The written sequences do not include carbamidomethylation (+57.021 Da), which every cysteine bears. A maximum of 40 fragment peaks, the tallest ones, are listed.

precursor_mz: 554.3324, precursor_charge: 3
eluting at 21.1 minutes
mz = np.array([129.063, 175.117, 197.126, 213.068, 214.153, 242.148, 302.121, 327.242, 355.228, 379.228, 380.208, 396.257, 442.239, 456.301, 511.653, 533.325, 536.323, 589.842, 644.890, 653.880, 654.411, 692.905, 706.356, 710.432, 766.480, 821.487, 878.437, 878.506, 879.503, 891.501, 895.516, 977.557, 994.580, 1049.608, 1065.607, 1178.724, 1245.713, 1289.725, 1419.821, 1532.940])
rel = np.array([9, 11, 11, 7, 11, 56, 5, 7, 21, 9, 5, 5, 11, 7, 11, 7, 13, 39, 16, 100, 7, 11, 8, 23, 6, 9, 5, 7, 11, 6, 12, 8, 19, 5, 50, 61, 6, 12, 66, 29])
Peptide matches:
  GALLQIAVGERPPLAR, high
Modifications: none; Elemental formula: C74H129N23O20; Mass error: -1.8 ppm; Bonds covered: 9 of 15; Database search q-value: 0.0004; Observed mass: 1659.975 Da
Identified fragments:
653.88,y12^2
1419.82,y13
242.15,b3
1065.61,y10
589.84,y11^2
1532.94,y14
710.43,y13^2
355.23,b4
994.58,y9
644.89,y12-H2O^2
536.32,y5-NH3
1289.73,y12-NH3
895.52,y8
442.24,int VGER
175.12,y1
214.15,a3
129.06,b2
977.56,y9-NH3
456.30,y4
766.48,b8

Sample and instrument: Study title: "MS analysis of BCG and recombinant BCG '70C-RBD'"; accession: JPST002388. Sample details: organism: Mycobacterium bovis BCG; medium: Sauton medium; extract: SDS-PAGE gel band, in-gel trypsin digest. Enzyme: trypsin. What were the spectra measured on? TripleTOF 5600.